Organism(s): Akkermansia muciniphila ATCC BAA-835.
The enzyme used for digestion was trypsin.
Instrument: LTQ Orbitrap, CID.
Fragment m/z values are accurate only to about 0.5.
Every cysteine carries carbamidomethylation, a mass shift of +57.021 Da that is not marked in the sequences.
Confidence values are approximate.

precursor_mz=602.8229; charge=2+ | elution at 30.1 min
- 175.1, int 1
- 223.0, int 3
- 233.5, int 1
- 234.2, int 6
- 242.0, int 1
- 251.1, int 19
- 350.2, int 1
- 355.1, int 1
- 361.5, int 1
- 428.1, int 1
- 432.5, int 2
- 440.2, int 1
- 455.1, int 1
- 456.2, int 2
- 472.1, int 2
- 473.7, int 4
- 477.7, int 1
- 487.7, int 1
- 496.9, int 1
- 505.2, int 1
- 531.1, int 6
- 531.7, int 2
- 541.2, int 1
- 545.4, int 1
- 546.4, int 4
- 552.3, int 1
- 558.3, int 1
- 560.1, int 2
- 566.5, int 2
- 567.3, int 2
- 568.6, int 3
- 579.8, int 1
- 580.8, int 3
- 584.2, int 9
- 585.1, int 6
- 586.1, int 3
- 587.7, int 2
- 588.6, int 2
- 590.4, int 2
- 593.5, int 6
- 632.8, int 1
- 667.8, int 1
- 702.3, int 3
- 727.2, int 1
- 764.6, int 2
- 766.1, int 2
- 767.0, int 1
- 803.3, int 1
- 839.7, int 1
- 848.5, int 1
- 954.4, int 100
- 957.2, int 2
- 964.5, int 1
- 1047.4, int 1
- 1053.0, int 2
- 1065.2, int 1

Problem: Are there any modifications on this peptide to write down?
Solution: No reportable modification.

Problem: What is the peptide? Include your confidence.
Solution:
1) IHPFYDALTK, 99%

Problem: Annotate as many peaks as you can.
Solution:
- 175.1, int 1 [unknown]
- 223.0, int 3 [a2]
- 233.5, int 1 [unknown]
- 234.2, int 6 [unknown]
- 242.0, int 1 [unknown]
- 251.1, int 19 [b2]
- 350.2, int 1 [unknown]
- 355.1, int 1 [unknown]
- 361.5, int 1 [unknown]
- 428.1, int 1 [unknown]
- 432.5, int 2 [unknown]
- 440.2, int 1 [unknown]
- 455.1, int 1 [unknown]
- 456.2, int 2 [unknown]
- 472.1, int 2 [unknown]
- 473.7, int 4 [unknown]
- 477.7, int 1 [unknown]
- 487.7, int 1 [unknown]
- 496.9, int 1 [unknown]
- 505.2, int 1 [unknown]
- 531.1, int 6 [unknown]
- 531.7, int 2 [unknown]
- 541.2, int 1 [unknown]
- 545.4, int 1 [unknown]
- 546.4, int 4 [y9²⁺]
- 552.3, int 1 [unknown]
- 558.3, int 1 [unknown]
- 560.1, int 2 [unknown]
- 566.5, int 2 [unknown]
- 567.3, int 2 [unknown]
- 568.6, int 3 [unknown]
- 579.8, int 1 [unknown]
- 580.8, int 3 [unknown]
- 584.2, int 9 [unknown]
- 585.1, int 6 [unknown]
- 586.1, int 3 [unknown]
- 587.7, int 2 [unknown]
- 588.6, int 2 [unknown]
- 590.4, int 2 [unknown]
- 593.5, int 6 [unknown]
- 632.8, int 1 [unknown]
- 667.8, int 1 [unknown]
- 702.3, int 3 [unknown]
- 727.2, int 1 [unknown]
- 764.6, int 2 [unknown]
- 766.1, int 2 [unknown]
- 767.0, int 1 [unknown]
- 803.3, int 1 [unknown]
- 839.7, int 1 [unknown]
- 848.5, int 1 [unknown]
- 954.4, int 100 [y8]
- 957.2, int 2 [unknown]
- 964.5, int 1 [unknown]
- 1047.4, int 1 [unknown]
- 1053.0, int 2 [unknown]
- 1065.2, int 1 [unknown]

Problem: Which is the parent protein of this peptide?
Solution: Uncharacterized protein (Amuc_2112, B2UPP3), residues 914 to 923.

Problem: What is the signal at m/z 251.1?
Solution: m/z 251.1 corresponds to b2, i.e. the first 2 residues (IH), charge 1+.